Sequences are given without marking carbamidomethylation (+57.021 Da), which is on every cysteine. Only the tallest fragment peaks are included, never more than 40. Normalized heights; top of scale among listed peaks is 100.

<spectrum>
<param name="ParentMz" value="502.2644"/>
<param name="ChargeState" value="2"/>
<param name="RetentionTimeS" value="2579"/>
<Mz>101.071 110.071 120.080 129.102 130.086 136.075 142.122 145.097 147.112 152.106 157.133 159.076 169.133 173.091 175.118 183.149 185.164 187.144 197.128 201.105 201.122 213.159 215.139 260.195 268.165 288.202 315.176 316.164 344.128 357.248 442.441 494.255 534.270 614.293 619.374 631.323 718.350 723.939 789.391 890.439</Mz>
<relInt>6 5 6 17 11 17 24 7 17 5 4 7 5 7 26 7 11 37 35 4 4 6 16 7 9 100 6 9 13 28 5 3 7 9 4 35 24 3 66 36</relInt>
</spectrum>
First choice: ITASPMDLR (very high, 99%)
PTMs: none; Chemical formula: C42H74N12O14S; Share of listed intensity explained: 68%; Backbone bonds with an ion: 7 of 8; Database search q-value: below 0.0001; Residues whose order the peaks leave open: M6-D7
Assignments:
175.118  y1
288.202  y2
534.270  y4
631.323  y5
316.164  y5^2
718.350  y6
789.391  y7
890.439  y8
215.139  b2
614.293  y5-NH3
197.128  b2-H2O
268.165  b3-H2O
187.144  a2
145.097  int TA-CO
159.076  int AS
173.091  int TA
344.128  int PMD

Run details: The sample: material: cell pellet. Digestion of the proteins employed trypsin. Measurements were performed with Q Exactive as the instrument.